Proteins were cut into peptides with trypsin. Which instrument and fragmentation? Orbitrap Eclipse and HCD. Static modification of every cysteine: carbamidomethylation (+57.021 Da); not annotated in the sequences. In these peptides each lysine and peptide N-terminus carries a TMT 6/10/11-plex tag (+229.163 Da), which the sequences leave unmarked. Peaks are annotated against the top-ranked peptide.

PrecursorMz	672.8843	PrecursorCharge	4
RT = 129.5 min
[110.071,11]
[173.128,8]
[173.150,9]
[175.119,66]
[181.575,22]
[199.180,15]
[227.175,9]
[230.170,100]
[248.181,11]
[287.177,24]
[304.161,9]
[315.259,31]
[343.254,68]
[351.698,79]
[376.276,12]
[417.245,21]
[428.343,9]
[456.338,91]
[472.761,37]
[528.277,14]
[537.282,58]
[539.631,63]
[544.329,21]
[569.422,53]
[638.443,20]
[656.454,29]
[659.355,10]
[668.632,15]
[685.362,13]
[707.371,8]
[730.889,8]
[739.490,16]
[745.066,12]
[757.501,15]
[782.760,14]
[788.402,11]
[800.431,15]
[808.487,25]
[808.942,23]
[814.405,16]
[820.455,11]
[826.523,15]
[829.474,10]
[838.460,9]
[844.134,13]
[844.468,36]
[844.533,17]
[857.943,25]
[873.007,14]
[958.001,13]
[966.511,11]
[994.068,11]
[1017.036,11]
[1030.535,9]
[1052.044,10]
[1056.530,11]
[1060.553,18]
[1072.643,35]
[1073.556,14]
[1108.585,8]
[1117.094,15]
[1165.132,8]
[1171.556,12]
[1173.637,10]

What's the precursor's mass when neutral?
Neutral mass: 2687.508 Da; formula: (m/z − 1.00728) × 4.

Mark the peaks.
y1 +R at 175.119, y2 +E at 304.161, y3 +L at 417.245, y4++ +R at 287.177, y5++ +E at 351.698, y7++ +LE at 472.761, y8 +E at 1073.556, y8++ at 537.282, y11++ +AKD at 808.942, y11+++ at 539.631, y14++ +SLD at 966.511, y15++ +T at 1017.036, y16++ +S at 1060.553, y16+++ at 707.371, y17++ +L at 1117.094, y17+++ at 745.066, y18++ +L at 1173.637, y18+++ at 782.760, b1 +L at 343.254, b2 +L at 456.338, b3 +L at 569.422, b4 +S at 656.454, b5 +T at 757.501, b6 +S at 844.533, b8 +LD at 1072.643, b11++ +AKD at 808.487, b12++ +E at 873.007, b14++ +LE at 994.068, y5-NH3 at 685.362, y6-NH3 at 814.405, y8-NH3 at 1056.530, y8-H2O++ at 528.277, y9-NH3 at 1171.556, y11-NH3++ at 800.431, y12-NH3++ at 857.943, y14-NH3++ at 958.001, y16-NH3++ at 1052.044, y17-NH3++ at 1108.585, y18-NH3++ at 1165.132, b4-H2O at 638.443, b5-H2O at 739.490, b6-H2O at 826.523, a1 at 315.259, a2 at 428.343, precursor-NH3++++ at 668.632, int LL-CO at 199.180, int LL at 227.175, int DAK at 544.329, int DAKD at 659.355, tag ion at 230.170

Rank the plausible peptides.
LLLSTSLDAKDELEERLER
How sure: secure, 99%

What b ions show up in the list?
b1, b2, b3, b4, b5, b6, b8, b11, b12 and b14.

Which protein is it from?
Integrator complex subunit 3 (Ints3, Q7TPD0), residues 35 to 53.